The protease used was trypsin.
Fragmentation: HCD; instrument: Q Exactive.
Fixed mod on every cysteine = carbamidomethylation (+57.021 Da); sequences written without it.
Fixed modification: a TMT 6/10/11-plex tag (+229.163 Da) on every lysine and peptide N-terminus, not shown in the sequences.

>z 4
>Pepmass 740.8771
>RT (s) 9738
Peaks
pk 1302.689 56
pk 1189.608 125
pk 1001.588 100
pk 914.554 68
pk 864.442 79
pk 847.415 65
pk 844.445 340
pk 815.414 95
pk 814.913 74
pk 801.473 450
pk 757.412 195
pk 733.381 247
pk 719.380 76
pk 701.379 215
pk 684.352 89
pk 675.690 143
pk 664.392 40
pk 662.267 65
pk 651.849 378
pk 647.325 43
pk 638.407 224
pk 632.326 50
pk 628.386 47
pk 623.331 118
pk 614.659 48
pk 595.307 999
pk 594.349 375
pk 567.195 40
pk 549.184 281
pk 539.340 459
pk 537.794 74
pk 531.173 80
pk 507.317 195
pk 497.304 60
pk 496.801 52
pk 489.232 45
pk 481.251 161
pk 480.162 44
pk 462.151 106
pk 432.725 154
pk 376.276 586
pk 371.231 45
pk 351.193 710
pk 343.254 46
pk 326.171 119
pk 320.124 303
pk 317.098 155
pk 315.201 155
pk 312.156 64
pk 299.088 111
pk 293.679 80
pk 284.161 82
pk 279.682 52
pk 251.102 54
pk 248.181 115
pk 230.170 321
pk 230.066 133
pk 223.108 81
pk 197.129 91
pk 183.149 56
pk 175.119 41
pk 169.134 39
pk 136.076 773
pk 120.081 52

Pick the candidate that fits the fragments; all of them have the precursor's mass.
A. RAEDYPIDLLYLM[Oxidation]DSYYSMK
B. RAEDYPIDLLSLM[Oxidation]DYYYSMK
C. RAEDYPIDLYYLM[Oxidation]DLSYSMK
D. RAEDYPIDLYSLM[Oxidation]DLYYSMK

It is C, RAEDYPIDLYYLM[Oxidation]DLSYSMK.

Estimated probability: 0.99
Assigned peaks: 136.076 -> imm. Y; 223.108 -> int(SY-CO); 230.170 -> intact tag; 251.102 -> int(SY); 293.679 -> b3 2+; 326.171 -> int(PID); 351.193 -> b4 2+; 376.276 -> y1; 432.725 -> b5 2+; 481.251 -> b6 2+; 489.232 -> int(DYPI); 507.317 -> y2; 537.794 -> b7 2+; 594.349 -> y3; 595.307 -> b8 2+; 651.849 -> b9 2+; 684.352 -> b4-NH3; 701.379 -> b4; 733.381 -> b10 2+; 757.412 -> y4; 814.913 -> b11 2+; 815.414 -> b11 2+ 13C; 844.445 -> y5; 847.415 -> b5-NH3; 864.442 -> b5; 1189.608 -> b8; 1302.689 -> b9